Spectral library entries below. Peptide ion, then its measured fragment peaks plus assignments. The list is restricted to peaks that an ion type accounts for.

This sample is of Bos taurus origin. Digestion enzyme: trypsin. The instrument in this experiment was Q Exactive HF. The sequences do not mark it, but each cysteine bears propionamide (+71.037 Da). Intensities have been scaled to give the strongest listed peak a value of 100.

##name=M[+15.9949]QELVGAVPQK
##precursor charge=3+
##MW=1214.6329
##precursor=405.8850
84.045,16 = imm. E-H2O / 84.081,32 = imm. K-NH3 / 86.097,100 = imm. L/I / 101.071,18 = imm. Q / 102.055,21 = imm. E
129.102,54 = y1-H2O+ / 130.086,23 = y1-NH3+ / 147.112,28 = y1+ / 228.136,9 = internal VGA / 276.102,25 = b2+
372.224,97 = y3+ / 518.226,30 = b4+ / 599.348,35 = y6+ / 674.321,12 = b6+
Probability correct: 99%

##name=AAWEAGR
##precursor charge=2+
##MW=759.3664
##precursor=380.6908
84.045,11 = imm. E-H2O / 102.055,12 = imm. E / 115.087,59 = a2+ / 143.082,40 = b2+ / 159.092,82 = imm. W
175.120,17 = y1+ / 232.141,15 = y2+ / 301.141,100 = y5-NH3++ / 303.178,55 = y3+ / 309.653,23 = y5++
316.128,8 = internal WE / 414.208,14 = y4-H2O+ / 432.221,74 = y4+ / 618.299,48 = y5+
Probability correct: 99%

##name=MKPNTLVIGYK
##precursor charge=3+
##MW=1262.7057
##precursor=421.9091
104.053,41 = imm. M / 129.102,81 = y1-H2O+ / 130.087,24 = y1-NH3+ / 136.076,81 = imm. Y / 147.113,59 = y1+
185.165,29 = internal LV-CO / 212.103,14 = internal PN / 213.160,15 = internal LV / 270.182,15 = internal VIG / 295.142,16 = internal PNT-H2O
310.176,28 = y2+ / 313.149,18 = internal PNT / 367.198,86 = y3+ / 480.280,100 = y4+ / 554.276,20 = b5-H2O+
566.842,16 = y10++ / 572.285,25 = b5+ / 579.350,89 = y5+ / 692.430,15 = y6+
Probability correct: 99%

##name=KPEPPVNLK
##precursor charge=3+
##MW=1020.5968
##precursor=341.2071
72.081,42 = imm. V / 74.060,8 = y1++ / 84.045,12 = imm. E-H2O / 84.081,27 = imm. K-NH3 / 86.097,100 = imm. L/I
87.055,12 = imm. N / 102.055,8 = imm. E / 129.103,54 = y1-H2O+ / 130.086,18 = y1-NH3+ / 147.112,31 = y1+
226.154,10 = b2+ / 337.187,16 = b3-H2O+ / 355.200,28 = b3+ / 357.213,8 = y3-NH3+ / 374.240,27 = y3+
434.240,10 = b4-H2O+ / 452.251,41 = b4+ / 473.311,9 = y4+ / 570.357,11 = y5+
Probability correct: 99%

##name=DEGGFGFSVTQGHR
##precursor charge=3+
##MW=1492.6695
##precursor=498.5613
110.071,25 = imm. H / 120.081,100 = imm. F / 175.119,28 = y1+ / 177.102,16 = internal GF-CO / 201.123,35 = internal VT
205.096,11 = internal GF / 217.081,75 = a2+ / 245.077,40 = b2+ / 319.139,14 = internal GGFG / 369.198,14 = y3+
392.707,16 = y7++ / 466.242,10 = y8++ / 494.750,24 = y9++ / 598.301,45 = y5+ / 625.311,11 = y12++
697.369,21 = y6+ / 784.404,63 = y7+ / 988.493,12 = y9+
Probability correct: 99%